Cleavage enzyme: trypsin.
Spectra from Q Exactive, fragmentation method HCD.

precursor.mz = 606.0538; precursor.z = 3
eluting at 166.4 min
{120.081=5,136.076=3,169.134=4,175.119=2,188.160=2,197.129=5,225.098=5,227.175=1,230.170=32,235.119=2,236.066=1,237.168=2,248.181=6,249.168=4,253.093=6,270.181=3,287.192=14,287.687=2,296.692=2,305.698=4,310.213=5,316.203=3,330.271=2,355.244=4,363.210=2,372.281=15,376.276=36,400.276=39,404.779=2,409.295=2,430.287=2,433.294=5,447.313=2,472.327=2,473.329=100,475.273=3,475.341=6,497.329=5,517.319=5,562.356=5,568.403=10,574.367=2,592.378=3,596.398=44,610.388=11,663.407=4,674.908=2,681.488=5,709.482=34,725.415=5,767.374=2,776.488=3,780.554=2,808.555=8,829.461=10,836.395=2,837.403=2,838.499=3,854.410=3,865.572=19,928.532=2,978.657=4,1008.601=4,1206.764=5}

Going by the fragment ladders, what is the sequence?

The neutral mass calculated from the precursor m/z 606.0538 and charge 3+ is 1815.140 Da.

y ions read from the C-terminal end; the starting point is water plus a proton (19.018):
y1 376.276: +357.258 = K(+229.16)
y2 473.329: +97.053 = P
y3 610.388: +137.059 = H
y4 725.415: +115.027 = D
y5 838.499: +113.084 = L/I
y7 1008.601: +170.102 = possibly A + V, or G + L/I (order not shown)
What is left from the last y ion to MH+: 807.55 = a gap of unknown composition

Start at 1.007 (a proton) and follow the b series from the N-terminus:
b1 287.192: +286.185 = G with the terminal +229.16
b2 400.276: +113.084 = L/I
b3 497.329: +97.053 = P
b4 596.398: +99.069 = V
b5 709.482: +113.084 = L/I
b6 808.555: +99.073 = V
b7 865.572: +57.017 = G
b8 978.657: +113.085 = L/I
b10 1206.764: +228.107 = possibly D + L/I, or E + V, or M + P (order not shown)
Subtract the last b ion from the whole peptide (MH+, less water): 591.37 = a gap of unknown composition

Peptide match [TMT6plex]-GIPVLVGLLDHPK[TMT6plex]; calc. mass 1815.139 Da. Caveat: nothing in these steps tells L from I.

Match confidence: high, 99%
Explained peaks: 169.134 is int. PV-CO, 197.129 is int. PV, 225.098 is int. DH-CO, 227.175 is int. LL, 230.170 is intact tag, 235.119 is int. HP, 237.168 is y2++, 253.093 is int. DH, 270.181 is int. LVG, 287.192 is b1, 305.698 is y3++, 310.213 is int. IPV, 363.210 is y4++, 372.281 is a2, 376.276 is y1, 400.276 is b2, 473.329 is y2, 497.329 is b3, 568.403 is a4, 592.378 is y3-H2O, 596.398 is b4, 610.388 is y3, 663.407 is b11-H2O++, 681.488 is a5, 709.482 is b5, 725.415 is y4, 780.554 is a6, 808.555 is b6, 838.499 is y5, 865.572 is b7, 978.657 is b8, 1008.601 is y7, 1206.764 is b10